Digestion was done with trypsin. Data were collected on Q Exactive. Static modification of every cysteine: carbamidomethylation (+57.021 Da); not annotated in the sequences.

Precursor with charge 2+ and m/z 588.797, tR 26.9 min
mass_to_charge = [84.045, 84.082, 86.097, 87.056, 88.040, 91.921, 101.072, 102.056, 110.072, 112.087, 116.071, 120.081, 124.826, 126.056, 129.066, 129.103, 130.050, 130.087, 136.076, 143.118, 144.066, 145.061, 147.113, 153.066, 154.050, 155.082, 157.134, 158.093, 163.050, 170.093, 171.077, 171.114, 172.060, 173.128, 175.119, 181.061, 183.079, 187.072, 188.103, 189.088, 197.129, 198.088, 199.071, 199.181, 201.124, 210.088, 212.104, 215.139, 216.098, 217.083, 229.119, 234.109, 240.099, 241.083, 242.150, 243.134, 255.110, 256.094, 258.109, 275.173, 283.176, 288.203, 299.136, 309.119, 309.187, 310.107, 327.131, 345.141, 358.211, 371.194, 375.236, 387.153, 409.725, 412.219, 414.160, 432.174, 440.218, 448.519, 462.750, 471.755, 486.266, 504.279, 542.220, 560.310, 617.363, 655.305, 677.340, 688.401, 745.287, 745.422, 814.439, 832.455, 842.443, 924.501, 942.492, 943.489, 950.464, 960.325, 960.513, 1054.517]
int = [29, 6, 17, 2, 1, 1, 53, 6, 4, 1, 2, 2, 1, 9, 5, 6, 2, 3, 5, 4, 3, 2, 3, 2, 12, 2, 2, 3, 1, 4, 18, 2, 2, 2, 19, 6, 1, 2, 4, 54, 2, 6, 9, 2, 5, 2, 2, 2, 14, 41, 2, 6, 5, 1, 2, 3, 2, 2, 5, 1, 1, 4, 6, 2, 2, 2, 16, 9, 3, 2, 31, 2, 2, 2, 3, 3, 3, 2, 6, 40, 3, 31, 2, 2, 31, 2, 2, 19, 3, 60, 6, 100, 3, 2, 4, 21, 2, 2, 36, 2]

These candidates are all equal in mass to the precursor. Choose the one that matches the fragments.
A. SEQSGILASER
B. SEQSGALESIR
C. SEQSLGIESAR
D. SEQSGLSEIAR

Chosen: B (SEQSGALESIR). Matches among the b and y ions: 8 for A, 13 for B, 7 for C and 8 for D.

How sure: almost certain
Peak identities: 832.46 y8, 745.42 y7, 189.09 a2, 101.07 imm Q, 217.08 b2, 471.76 y9-H2O^2+, 960.51 y9, 617.36 y5, 504.28 y4, 375.24 y3, 84.05 imm E-H2O, 943.49 y9-NH3, 175.12 y1, 688.40 y6, 86.10 imm L/I, 327.13 b3-H2O, 216.10 int QS, 345.14 b3, 199.07 b2-H2O, 198.09 int QS-H2O, 814.44 y8-H2O, 102.06 imm E, 240.10 int EQ-H2O, 201.12 int SI, 129.07 int GA, 258.11 int EQ, 188.10 int QS-CO, 288.20 y2, 486.27 y4-H2O, 358.21 y3-NH3, 243.13 int LE, 158.09 y1-NH3, 432.17 b4, 414.16 b4-H2O, 309.19 y5^2+, 173.13 int SI-CO, 542.22 b6-H2O, 215.14 int LE-CO, 655.31 b7-H2O, 371.19 int GALE, 242.15 int GAL, 145.06 int SG, 112.09 imm R-NH3